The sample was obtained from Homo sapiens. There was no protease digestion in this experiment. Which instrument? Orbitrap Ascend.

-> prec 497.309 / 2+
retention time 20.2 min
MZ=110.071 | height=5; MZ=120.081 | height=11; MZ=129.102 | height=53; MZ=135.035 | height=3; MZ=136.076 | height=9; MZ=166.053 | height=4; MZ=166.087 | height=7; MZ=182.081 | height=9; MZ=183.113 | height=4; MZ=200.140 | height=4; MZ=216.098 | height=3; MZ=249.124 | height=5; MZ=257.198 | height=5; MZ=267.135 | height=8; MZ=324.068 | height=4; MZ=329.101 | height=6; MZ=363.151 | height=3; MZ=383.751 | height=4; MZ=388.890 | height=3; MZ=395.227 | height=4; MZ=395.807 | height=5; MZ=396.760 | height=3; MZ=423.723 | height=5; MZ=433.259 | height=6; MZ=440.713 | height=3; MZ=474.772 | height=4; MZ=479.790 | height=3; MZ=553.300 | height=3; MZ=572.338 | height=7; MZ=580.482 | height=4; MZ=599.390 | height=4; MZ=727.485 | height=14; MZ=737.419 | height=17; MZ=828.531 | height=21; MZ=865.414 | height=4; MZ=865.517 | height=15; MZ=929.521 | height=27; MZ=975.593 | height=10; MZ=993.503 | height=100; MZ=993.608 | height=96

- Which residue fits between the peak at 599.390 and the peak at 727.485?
  Gap of 128.095 observed, consistent with residue mass 128.095 for lysine (K).

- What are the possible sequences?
  * KKALGTKTF - high, 99%

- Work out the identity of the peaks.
  imm. F 120.08
y1 166.09
y2-H2O 249.12
b2 257.20
y2 267.14
y3 395.23
y8^2+ 433.26
y5 553.30
b6 599.39
b7 727.49
y7 737.42
b8 828.53
y8 865.52
p 993.61

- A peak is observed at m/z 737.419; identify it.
  m/z: 737.419 | Ion: y7 | Description: the last 7 residues (ALGTKTF), charge 1+